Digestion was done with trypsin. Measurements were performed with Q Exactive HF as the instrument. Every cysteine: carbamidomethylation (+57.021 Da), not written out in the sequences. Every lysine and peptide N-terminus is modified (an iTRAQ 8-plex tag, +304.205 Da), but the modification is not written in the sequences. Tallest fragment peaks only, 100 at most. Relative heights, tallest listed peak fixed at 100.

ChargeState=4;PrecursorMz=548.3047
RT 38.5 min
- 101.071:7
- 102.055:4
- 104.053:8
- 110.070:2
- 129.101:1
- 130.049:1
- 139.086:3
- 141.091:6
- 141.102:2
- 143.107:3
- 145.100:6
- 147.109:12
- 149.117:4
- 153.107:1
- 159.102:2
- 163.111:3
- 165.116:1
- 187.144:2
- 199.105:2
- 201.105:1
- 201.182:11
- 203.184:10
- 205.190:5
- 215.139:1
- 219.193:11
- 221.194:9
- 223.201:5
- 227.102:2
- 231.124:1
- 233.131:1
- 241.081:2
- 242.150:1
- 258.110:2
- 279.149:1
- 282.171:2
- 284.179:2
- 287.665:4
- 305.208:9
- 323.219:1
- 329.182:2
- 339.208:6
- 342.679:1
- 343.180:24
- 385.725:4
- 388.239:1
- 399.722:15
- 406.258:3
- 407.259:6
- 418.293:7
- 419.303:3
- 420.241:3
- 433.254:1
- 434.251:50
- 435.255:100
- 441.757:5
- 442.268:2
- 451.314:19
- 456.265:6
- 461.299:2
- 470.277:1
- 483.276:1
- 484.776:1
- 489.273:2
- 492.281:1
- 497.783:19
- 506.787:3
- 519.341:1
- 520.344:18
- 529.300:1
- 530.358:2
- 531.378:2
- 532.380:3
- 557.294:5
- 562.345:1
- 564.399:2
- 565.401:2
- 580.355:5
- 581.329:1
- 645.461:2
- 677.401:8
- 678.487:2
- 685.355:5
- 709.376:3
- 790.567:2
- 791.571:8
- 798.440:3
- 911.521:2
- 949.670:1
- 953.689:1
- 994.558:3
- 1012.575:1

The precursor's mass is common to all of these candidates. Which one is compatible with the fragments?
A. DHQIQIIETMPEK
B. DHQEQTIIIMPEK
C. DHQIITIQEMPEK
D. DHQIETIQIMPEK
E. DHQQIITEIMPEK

Which one? C, DHQIITIQEMPEK.

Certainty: 99%
Fragment ions: 451.314 (y1); 580.355 (y2); 677.401 (y3); 339.208 (y3^2+); 420.241 (b1); 557.294 (b2); 279.149 (b2^2+); 685.355 (b3); 343.180 (b3^2+); 798.440 (b4); 399.722 (b4^2+); 911.521 (b5); 456.265 (b5^2+); 1012.575 (b6); 506.787 (b6^2+); 562.345 (y2-H2O); 282.171 (y2-NH3^2+); 994.558 (b6-H2O); 497.783 (b6-H2O^2+); 529.300 (a2); 101.071 (immonium Q); 102.055 (immonium E); 104.053 (immonium M); 110.070 (immonium H)